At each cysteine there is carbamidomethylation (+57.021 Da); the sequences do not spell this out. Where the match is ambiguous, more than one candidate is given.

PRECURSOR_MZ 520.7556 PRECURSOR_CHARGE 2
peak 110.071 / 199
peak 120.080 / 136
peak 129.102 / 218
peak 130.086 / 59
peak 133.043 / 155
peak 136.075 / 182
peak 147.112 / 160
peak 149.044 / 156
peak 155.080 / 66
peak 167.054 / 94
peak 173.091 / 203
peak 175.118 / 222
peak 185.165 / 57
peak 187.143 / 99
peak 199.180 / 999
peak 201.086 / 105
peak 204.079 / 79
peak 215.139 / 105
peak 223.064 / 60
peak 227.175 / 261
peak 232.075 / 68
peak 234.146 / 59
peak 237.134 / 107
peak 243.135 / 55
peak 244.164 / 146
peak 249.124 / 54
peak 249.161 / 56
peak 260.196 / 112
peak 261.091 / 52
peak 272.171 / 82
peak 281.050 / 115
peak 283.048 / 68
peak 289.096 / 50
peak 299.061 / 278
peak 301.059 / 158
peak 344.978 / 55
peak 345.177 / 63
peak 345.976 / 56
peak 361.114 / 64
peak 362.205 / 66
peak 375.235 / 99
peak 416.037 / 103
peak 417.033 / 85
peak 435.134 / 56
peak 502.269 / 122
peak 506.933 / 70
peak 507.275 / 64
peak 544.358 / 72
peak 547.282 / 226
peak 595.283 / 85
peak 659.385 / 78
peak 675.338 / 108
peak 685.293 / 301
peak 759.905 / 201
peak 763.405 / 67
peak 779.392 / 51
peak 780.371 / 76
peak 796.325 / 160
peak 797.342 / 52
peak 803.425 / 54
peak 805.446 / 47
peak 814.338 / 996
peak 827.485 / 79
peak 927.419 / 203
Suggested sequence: LIEYCQSK
Confidence in the match: very high
Mods: only the fixed ones | Elemental formula: C45H73N11O15S | Share of listed intensity explained: 44% | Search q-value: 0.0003 | Source protein: aldose reductase (Akr1b1, G3HH30) | Residues the ladder does not order: Y4-C5
Annotation:
peak 110.071 / 199 <unassigned>
peak 120.080 / 136 <unassigned>
peak 129.102 / 218 <y1-H2O>
peak 130.086 / 59 <y1-NH3>
peak 133.043 / 155 <immonium C(cam)>
peak 136.075 / 182 <immonium Y>
peak 147.112 / 160 <y1>
peak 149.044 / 156 <unassigned>
peak 155.080 / 66 <unassigned>
peak 167.054 / 94 <unassigned>
peak 173.091 / 203 <unassigned>
peak 175.118 / 222 <unassigned>
peak 185.165 / 57 <unassigned>
peak 187.143 / 99 <unassigned>
peak 199.180 / 999 <a2>
peak 201.086 / 105 <unassigned>
peak 204.079 / 79 <unassigned>
peak 215.139 / 105 <unassigned>
peak 223.064 / 60 <unassigned>
peak 227.175 / 261 <b2>
peak 232.075 / 68 <unassigned>
peak 234.146 / 59 <y2>
peak 237.134 / 107 <unassigned>
peak 243.135 / 55 <unassigned>
peak 244.164 / 146 <unassigned>
peak 249.124 / 54 <unassigned>
peak 249.161 / 56 <unassigned>
peak 260.196 / 112 <unassigned>
peak 261.091 / 52 <unassigned>
peak 272.171 / 82 <unassigned>
peak 281.050 / 115 <unassigned>
peak 283.048 / 68 <unassigned>
peak 289.096 / 50 <unassigned>
peak 299.061 / 278 <unassigned>
peak 301.059 / 158 <unassigned>
peak 344.978 / 55 <unassigned>
peak 345.177 / 63 <y3-NH3>
peak 345.976 / 56 <unassigned>
peak 361.114 / 64 <unassigned>
peak 362.205 / 66 <y3>
peak 375.235 / 99 <unassigned>
peak 416.037 / 103 <unassigned>
peak 417.033 / 85 <unassigned>
peak 435.134 / 56 <unassigned>
peak 502.269 / 122 <unassigned>
peak 506.933 / 70 <unassigned>
peak 507.275 / 64 <unassigned>
peak 544.358 / 72 <unassigned>
peak 547.282 / 226 <unassigned>
peak 595.283 / 85 <unassigned>
peak 659.385 / 78 <unassigned>
peak 675.338 / 108 <unassigned>
peak 685.293 / 301 <y5>
peak 759.905 / 201 <unassigned>
peak 763.405 / 67 <unassigned>
peak 779.392 / 51 <unassigned>
peak 780.371 / 76 <unassigned>
peak 796.325 / 160 <y6-H2O>
peak 797.342 / 52 <unassigned>
peak 803.425 / 54 <unassigned>
peak 805.446 / 47 <unassigned>
peak 814.338 / 996 <y6>
peak 827.485 / 79 <unassigned>
peak 927.419 / 203 <y7>

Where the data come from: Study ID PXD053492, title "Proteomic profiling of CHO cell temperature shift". Biological source: Cricetulus griseus. Sample details: strain: CHO-K1 (monoclonal antibody producing); material: cells; medium: SFM-II; treatment: temperature shift to 31 °C. Proteins were proteolysed with trypsin. The measurements used Orbitrap Eclipse as the mass spectrometer and HCD for fragmentation.